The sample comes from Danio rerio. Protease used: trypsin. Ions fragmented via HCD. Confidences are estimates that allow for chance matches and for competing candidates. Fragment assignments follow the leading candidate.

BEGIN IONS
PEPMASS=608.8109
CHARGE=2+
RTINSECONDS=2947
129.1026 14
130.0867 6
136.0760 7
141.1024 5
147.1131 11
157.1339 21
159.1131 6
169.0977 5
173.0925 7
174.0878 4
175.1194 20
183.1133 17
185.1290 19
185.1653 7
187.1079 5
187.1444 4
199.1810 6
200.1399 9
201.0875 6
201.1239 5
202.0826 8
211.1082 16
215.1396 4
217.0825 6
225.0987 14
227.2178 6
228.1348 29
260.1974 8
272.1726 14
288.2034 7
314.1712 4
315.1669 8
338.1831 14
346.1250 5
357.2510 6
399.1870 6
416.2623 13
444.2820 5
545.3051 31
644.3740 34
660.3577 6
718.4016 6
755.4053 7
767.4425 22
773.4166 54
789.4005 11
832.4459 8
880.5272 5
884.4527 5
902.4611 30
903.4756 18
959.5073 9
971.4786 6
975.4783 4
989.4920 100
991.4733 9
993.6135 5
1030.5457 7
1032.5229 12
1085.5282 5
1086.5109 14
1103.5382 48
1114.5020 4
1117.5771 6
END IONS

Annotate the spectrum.
y1 (175.12) | y2 (288.20) | y3 (416.26) | y4 (545.31) | y5 (644.37) | y6 (773.42) | y7 (902.46) | y8 (989.49) | y9 (1103.54) | b2 (228.13) | b3 (315.17) | y6-H2O (755.41) | y7-H2O (884.45) | y8-H2O (971.48) | y9-H2O (1085.53) | y9-NH3 (1086.51) | b2-NH3 (211.11) | a2 (200.14) | int NS-CO (174.09) | int NS (202.08) | int SE (217.08) | int SEE (346.13)

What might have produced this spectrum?
INSEEVEQLR (prob. 0.99)
Likely interfering peptide: VSAGLESESPLK (2+), giving y1 (147.11) | b2 (187.11) | y2 (260.20) | y3 (357.25) | y4 (444.28) | y6 (660.36) | y7 (789.40) | y9 (959.51) | y10 (1030.55) | y11 (1117.58)